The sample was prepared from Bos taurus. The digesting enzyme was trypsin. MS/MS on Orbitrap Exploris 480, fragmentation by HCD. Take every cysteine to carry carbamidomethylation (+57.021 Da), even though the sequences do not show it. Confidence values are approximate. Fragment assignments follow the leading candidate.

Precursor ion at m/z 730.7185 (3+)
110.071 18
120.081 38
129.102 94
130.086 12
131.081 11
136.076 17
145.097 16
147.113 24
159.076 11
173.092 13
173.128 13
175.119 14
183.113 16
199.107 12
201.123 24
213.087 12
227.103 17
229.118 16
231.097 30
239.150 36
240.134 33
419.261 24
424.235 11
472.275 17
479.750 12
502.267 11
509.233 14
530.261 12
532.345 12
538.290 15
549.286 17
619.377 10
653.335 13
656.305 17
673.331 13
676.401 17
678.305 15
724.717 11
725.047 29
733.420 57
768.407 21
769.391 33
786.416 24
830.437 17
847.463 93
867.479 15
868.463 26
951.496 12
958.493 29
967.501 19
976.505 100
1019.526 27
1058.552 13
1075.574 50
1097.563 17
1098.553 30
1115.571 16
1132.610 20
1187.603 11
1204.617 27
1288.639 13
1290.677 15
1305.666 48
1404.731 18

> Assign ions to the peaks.
y1 +K = 147.11, y4 +GSK = 419.26, y5 +L = 532.35, y6 +S = 619.38, y7 +G = 676.40, y8 +G = 733.42, y9 +N = 847.46, y9(2+) = 424.24, y10 +E = 976.51, y11 +V = 1075.57, y11(2+) = 538.29, y12 +E = 1204.62, y13 +T = 1305.67, y13(2+) = 653.34, y14 +V = 1404.73, y19(2+) = 967.50, b6 = 673.33, b7 +L = 786.42, b10 +VTE = 1115.57, y1-H2O = 129.10, y1-NH3 = 130.09, y9-NH3 = 830.44, y10-H2O = 958.49, y10-H2O(2+) = 479.75, y11-NH3 = 1058.55, y13-NH3 = 1288.64, b2-H2O = 239.15, b2-NH3 = 240.13, b2-H2O(2+) = 120.08, b5-NH3 = 509.23, b6-NH3 = 656.31, b7-H2O = 768.41, b7-NH3 = 769.39, b8-H2O = 867.48, b8-NH3 = 868.46, b10-H2O = 1097.56, b10-NH3 = 1098.55, b10-H2O(2+) = 549.29, p-H2O(3+) = 724.72, p-NH3(3+) = 725.05, int(VT-CO) = 173.13, int(VT-H2O) = 183.11, int(VT) = 201.12, int(PD) = 213.09, int(EV) = 229.12, int(TE) = 231.10

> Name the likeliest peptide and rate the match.
QKGPDFLVTEVENGGSLGSKK (99%)